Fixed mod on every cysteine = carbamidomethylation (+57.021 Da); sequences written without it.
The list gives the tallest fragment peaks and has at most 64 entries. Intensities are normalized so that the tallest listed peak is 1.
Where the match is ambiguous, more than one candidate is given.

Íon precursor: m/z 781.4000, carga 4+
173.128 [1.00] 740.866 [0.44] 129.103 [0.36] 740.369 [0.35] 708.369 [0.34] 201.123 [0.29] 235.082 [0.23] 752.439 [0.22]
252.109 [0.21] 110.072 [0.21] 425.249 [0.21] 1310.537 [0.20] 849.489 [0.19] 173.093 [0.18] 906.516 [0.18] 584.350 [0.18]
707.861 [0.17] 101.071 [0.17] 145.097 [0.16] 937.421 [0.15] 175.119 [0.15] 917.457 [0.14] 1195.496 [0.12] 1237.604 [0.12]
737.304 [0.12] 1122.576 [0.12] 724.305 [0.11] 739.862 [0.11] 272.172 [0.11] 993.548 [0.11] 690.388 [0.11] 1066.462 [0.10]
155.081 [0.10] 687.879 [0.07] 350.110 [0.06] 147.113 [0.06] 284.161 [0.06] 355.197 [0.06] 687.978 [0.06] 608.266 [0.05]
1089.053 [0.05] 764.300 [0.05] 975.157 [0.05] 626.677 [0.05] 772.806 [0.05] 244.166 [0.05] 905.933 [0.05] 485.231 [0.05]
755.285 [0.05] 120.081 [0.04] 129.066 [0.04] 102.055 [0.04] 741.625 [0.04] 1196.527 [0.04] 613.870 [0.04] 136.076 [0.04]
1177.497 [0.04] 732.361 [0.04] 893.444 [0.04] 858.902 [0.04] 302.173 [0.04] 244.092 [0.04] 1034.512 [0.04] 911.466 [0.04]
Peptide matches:
* TVTAAGAENIQQKTDEKVDESGPPAPSKPR isolated at M+1	90%
Theoretical neutral mass: 3120.5687 Da | Matched intensity: 40% | Backbone bonds with an ion: 12 of 29 | Source protein: Sister chromatid cohesion protein PDS5 homolog A (PDS5A, Q29RF7) | Position in protein: 1240-1269 | Species: Homo sapiens
Ion assignments: {"y1 +R": 175.119, "y2 +P": 272.172, "y5 +PSK": 584.350, "y7 +PA": 752.439, "y8 +P": 849.489, "y8++": 425.249, "y9 +G": 906.516, "y10 +S": 993.548, "y11 +E": 1122.576, "y12 +D": 1237.604, "b2 +TV": 201.123, "b3 +T": 302.173, "b17++": 893.444, "y20-NH3++": 1089.053, "b3-H2O": 284.161, "b4-H2O": 355.197, "a2": 173.128, "internal ENIQ": 485.231, "imm. Q": 101.071, "imm. E": 102.055}

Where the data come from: Origin (species): Homo sapiens. Sample conditions: material: fibroblast cells; treatment: interleukin 1-beta; extract: nuclear protein fraction; method: data-dependent LC-MS/MS, Q Exactive, label-free. Proteins were subjected to digestion with trypsin. The experiment used HCD for fragmentation.